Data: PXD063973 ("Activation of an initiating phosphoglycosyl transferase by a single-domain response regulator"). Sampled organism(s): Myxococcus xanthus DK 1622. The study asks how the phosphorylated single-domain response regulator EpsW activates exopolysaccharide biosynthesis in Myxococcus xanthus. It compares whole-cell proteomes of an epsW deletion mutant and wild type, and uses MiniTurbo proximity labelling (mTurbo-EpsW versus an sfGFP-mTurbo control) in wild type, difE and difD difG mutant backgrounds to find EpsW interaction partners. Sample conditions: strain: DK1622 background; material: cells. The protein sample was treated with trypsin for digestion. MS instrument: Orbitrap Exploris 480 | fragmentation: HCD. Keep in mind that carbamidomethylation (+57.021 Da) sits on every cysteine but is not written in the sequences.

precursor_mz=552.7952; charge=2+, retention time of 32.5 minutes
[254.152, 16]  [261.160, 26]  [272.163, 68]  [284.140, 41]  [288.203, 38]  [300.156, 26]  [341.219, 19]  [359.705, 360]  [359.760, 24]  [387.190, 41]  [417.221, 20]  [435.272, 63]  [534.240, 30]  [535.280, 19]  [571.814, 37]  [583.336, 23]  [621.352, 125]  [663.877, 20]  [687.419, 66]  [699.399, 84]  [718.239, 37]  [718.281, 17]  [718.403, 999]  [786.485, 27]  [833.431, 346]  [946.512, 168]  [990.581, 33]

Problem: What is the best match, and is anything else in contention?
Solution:
#1 SAIDPWFLR (0.99)

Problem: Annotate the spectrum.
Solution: 254.152 b3-H2O, 261.160 internal FL, 272.163 b3, 284.140 internal PW, 288.203 y2, 300.156 internal AID, 359.705 y5 2+, 387.190 b4, 417.221 y6 2+, 435.272 y3, 621.352 y4, 718.403 y5, 833.431 y6, 946.512 y7

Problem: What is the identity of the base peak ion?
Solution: The ion y5 accounts for m/z 718.403: the last 5 residues (PWFLR), charge 1+.